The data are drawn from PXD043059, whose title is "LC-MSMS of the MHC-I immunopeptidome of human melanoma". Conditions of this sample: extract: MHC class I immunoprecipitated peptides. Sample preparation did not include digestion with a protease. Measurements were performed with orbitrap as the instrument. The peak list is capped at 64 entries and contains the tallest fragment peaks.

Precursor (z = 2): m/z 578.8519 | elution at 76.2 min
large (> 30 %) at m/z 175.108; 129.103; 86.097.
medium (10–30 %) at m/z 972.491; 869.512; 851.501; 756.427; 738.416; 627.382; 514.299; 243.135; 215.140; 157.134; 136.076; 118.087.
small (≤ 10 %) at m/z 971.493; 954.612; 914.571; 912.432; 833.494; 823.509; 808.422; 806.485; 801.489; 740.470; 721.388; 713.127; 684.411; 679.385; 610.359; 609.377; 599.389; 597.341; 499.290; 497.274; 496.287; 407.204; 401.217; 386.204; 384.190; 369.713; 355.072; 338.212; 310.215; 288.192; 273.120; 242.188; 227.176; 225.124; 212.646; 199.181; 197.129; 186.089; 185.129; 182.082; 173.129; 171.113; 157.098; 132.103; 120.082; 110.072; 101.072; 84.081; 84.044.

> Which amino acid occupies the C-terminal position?
V, that is, valine.

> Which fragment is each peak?
y1 118.09
y2 175.11
y3 288.19
y8 801.49
y9 914.57
b2 243.14
b7 756.43
b8 869.51
y2-H2O 157.10
b2-H2O 225.12
b3-H2O 338.21
b6-H2O 610.36
b7-H2O 738.42
b7-H2O++ 369.71
b8-H2O 851.50
a2 215.14
LG internal 171.11
GQ internal 186.09
LI-CO internal 199.18
LI internal 227.18
IK internal 242.19
SGQ internal 273.12
SGQL internal 386.20
KSGQ internal 401.22
imm(E-H2O) 84.04
imm(K-NH3) 84.08
imm(L/I) 86.10
imm(Q) 101.07

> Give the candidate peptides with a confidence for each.
ELIKSGQLLGV (0.99)

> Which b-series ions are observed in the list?
b2, b7 and b8.

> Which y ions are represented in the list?
y1, y2, y3, y8 and y9.